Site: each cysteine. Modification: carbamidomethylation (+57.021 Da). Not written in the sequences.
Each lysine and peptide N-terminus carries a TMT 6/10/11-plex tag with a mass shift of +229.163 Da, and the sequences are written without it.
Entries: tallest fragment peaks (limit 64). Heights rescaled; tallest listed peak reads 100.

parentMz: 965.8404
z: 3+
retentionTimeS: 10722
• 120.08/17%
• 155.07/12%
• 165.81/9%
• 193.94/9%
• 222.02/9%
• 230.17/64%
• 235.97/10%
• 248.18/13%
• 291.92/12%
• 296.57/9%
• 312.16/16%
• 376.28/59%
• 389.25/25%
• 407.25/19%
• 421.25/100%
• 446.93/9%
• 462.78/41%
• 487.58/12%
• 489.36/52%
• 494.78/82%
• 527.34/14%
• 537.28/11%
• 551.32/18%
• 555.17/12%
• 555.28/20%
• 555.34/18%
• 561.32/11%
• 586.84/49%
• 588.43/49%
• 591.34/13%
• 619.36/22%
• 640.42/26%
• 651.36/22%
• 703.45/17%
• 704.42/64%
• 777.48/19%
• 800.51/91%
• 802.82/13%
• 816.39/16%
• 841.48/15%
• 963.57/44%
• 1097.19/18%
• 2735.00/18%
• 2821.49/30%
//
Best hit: M(ox)TLLHFLAELCENDYPDVLK (confidence 99%)
Chemical formula: C125[13C]8H209N27[15N]2O38S2
Calculated monoisotopic mass: 2894.4964 Da
Mass error: +1.0 ppm
Matched intensity: 69%
Bonds covered: 13 of 19
Taxon: Homo sapiens
Explained peaks: 376.28 is y1 +K, 489.36 is y2 +L, 588.43 is y3 +V, 703.45 is y4 +D, 800.51 is y5 +P, 963.57 is y6 +Y, 591.34 is b3 +M(ox)TL, 704.42 is b4 +L, 841.48 is b5 +H, 421.25 is b5^2+, 494.78 is b6^2+ +F, 551.32 is b7^2+ +L, 586.84 is b8^2+ +A, 651.36 is b9^2+ +E, 527.34 is b3-CH4SO, 640.42 is b4-CH4SO, 777.48 is b5-CH4SO, 312.16 is int(PDV), 120.08 is imm(F), 230.17 is whole tag

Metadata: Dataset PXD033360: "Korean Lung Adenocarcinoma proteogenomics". organism=Homo sapiens. Sample conditions: material: lung tissue; clinical group: never-smoker lung adenocarcinoma without EGFR or ALK alteration; extract: tryptic peptides, high-pH reversed-phase fraction, global proteome; fraction: 13. Protein cleavage by trypsin. Instrument: Q Exactive, HCD.